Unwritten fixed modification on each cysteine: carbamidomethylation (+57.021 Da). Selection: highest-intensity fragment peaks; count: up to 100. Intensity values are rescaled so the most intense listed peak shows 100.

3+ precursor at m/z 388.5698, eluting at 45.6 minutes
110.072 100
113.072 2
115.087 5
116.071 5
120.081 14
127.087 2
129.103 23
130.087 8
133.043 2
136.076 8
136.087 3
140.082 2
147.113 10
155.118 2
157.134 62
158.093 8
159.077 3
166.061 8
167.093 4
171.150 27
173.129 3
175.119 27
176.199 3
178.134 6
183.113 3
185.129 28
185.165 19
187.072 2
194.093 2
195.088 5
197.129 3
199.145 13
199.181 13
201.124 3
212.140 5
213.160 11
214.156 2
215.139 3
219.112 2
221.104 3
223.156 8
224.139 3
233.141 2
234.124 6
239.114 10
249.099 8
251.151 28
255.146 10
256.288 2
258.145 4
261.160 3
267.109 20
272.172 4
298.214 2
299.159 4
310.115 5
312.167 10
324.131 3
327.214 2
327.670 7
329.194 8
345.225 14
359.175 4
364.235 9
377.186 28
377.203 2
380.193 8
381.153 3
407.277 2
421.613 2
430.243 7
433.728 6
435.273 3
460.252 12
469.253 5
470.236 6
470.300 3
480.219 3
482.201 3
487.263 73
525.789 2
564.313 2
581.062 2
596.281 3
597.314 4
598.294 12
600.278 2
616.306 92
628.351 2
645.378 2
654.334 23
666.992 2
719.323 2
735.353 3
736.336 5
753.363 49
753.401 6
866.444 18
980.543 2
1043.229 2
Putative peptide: VVVLVGHDAVR (99%)
Chemical formula: C52H90N16O14
Calculated monoisotopic mass: 1162.6822 Da
Error: +4.6 ppm
Cleavages seen: 8 of 10
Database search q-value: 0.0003
Taxon: Mus musculus
Fragment ions:
ion	m/z
H immonium	110.072
y(1)-NH3	158.093
a(2)	171.150
y(1)	175.119
b(2)	199.145
b(3)	298.214
y(5)(2+)	299.159
internal GHD	310.115
internal HDA	324.131
y(3)-H2O	327.214
y(6)(2+)	327.670
y(3)	345.225
y(7)(2+)	377.203
internal GHDA	381.153
y(4)	460.252
y(5)	597.314
y(6)	654.334
y(7)	753.401
Further peaks fit a co-eluting peptide: LALLHEGTGPR (3+, m/z 388.56): b(2) 185.129, y(2) 272.172, y(3) 329.194, y(4) 430.243, y(5) 487.263, y(6) 616.306, y(7) 753.363, y(8) 866.444

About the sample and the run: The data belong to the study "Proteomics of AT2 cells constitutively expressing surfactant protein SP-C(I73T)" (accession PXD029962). The material is from Mus musculus. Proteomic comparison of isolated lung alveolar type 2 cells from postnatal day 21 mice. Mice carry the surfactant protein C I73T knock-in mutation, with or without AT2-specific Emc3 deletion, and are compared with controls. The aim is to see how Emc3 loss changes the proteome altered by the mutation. Experimental condition: strain: C57BL/6J; material: isolated lung alveolar type 2 cells; genotype: Sftpc I73T knock-in (I73T/CreERT). For digestion, trypsin was used. Fragmentation by HCD; spectra measured on Q Exactive HF.